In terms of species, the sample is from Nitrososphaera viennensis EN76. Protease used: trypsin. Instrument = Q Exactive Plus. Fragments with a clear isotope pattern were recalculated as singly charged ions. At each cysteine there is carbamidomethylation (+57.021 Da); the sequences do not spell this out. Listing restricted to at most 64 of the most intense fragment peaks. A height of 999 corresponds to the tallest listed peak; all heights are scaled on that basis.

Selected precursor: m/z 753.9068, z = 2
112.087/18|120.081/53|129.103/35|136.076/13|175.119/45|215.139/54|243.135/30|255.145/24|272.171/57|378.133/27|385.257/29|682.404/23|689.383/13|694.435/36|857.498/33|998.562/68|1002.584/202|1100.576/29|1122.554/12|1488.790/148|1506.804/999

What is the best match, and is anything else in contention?
ELFDQYGIRIPR - confident, 99%

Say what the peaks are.
112.087 is imm R-NH3, 120.081 is imm F, 136.076 is imm Y, 175.119 is y1, 215.139 is a2, 243.135 is b2, 255.145 is y2-NH3, 272.171 is y2, 385.257 is y3, 689.383 is y11++, 694.435 is y6-NH3, 857.498 is y7-NH3, 1002.584 is y8, 1100.576 is y9-NH3, 1122.554 is b9, 1506.804 is parent